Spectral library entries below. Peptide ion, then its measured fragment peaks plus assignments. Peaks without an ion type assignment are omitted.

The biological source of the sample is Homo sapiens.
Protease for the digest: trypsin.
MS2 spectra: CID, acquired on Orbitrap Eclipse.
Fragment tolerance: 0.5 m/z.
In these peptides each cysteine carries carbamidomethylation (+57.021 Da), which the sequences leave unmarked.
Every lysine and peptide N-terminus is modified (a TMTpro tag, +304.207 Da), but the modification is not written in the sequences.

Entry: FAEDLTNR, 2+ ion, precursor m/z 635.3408
(503.27,1.00) y4
(504.16,0.07) y4 isotope
(523.22,0.12) b2
(618.58,0.72) y5
(619.47,0.11) y5 isotope
(626.54,0.92) precursor-H2O++
(652.45,0.19) b3
(767.41,0.90) b4
(801.44,0.07) y7-NH3
(818.59,0.20) y7
(880.50,0.13) b5
(981.49,0.08) b6
(1095.55,0.11) b7
Chance of being right: 99%

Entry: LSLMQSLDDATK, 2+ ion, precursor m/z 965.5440
(418.45,0.67) b1
(451.33,0.55) y1
(505.31,0.46) b2
(618.40,0.48) b3
(623.47,1.00) y3
(738.43,0.76) y4
(749.67,0.68) b4
(853.42,0.37) y5
(877.44,0.80) b5
(1060.64,0.38) b7-NH3
(1192.69,0.62) b8
(1307.72,0.39) b9
(1312.69,0.43) y9
(1313.76,0.44) y9 isotope
Chance of being right: 99%